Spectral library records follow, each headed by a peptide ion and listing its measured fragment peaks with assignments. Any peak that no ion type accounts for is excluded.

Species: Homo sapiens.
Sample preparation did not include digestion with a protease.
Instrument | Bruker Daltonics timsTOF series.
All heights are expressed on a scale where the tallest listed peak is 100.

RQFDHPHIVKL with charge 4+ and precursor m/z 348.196
207.123 3 internal HP-28
235.112 9 internal HP
251.144 3 internal HI
260.194 10 y_2
285.161 4 b_2
333.655 3 b_5-18^2+
342.662 9 b_5^2+
359.262 6 y_3
369.210 4 y_9^3+
404.233 8 a_3
415.201 7 b_3-17
432.230 12 b_3
530.231 25 b_4-17
547.259 100 b_4
656.314 5 a_5
666.307 8 b_5-18
667.282 30 b_5-17
684.313 66 b_5
706.452 8 y_6
900.416 15 b_7-18
Confidence: high

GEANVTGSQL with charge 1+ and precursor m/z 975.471
372.148 28 b_4
443.223 28 a_5
454.184 16 b_5-17
471.219 29 b_5
488.253 16 y_5-17
505.252 49 y_5
544.271 23 a_6
554.246 21 b_6-18
555.230 48 b_6-17
572.261 52 b_6
604.307 14 y_6
611.250 13 b_7-18
612.245 49 b_7-17
698.288 42 b_8-18
716.324 55 b_8
718.361 28 y_7
826.355 50 b_9-18
844.378 52 b_9
957.465 23 precursor-18
958.423 100 precursor-17
Confidence: high

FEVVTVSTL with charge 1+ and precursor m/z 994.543
376.183 100 b_3
475.249 45 b_4
502.269 51 y_5-18
576.300 82 b_5
657.356 92 b_6-18
762.387 46 b_7
845.442 45 b_8-18
863.453 34 b_8
Confidence: high

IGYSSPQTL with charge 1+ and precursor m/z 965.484
226.115 3 internal PQ
313.150 3 internal SPQ
327.159 11 internal PQT
403.190 5 b_4-18
414.194 6 internal SPQT
458.255 100 y_4
480.239 5 a_5
508.233 6 b_5
527.270 3 y_5-18
545.286 31 y_5
577.297 5 a_6
605.295 3 b_6
614.320 7 y_6-18
632.321 9 y_6
715.348 11 b_7-18
733.349 9 b_7
778.375 2 y_7-17
795.379 13 y_7
816.385 12 b_8-18
834.397 19 b_8
852.405 5 y_8
947.487 13 precursor-18
Confidence: high

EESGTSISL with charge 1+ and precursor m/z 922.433
385.139 19 b_4-18
403.143 18 b_4
486.180 54 b_5-18
504.195 19 b_5
563.235 16 a_6
573.206 70 b_6-18
577.318 14 y_6
591.218 28 b_6
676.311 20 a_7
686.292 100 b_7-18
704.303 59 b_7
773.324 45 b_8-18
791.338 30 b_8
904.420 46 precursor-18
Confidence: fairly high
Other candidates: EGSETSLSL [very low]

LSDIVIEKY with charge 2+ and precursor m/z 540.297
298.137 8 b_3-18
310.173 12 y_2
316.146 32 b_3
342.201 5 internal VIE
401.235 15 a_4
415.213 21 internal SDIV
421.197 10 y_3-18
422.207 3 y_3-18 13C
429.226 10 b_4
439.212 20 y_3
441.266 7 internal DIVI
455.284 5 internal IVIE
510.278 4 b_5-18
528.298 22 b_5
552.298 43 y_4
633.352 4 y_5-18
641.381 3 b_6
651.369 70 y_5
764.442 29 y_6
770.440 2 b_7
861.465 7 y_7-18
879.478 76 y_7
948.494 14 y_8-18
966.505 100 y_8
Confidence: high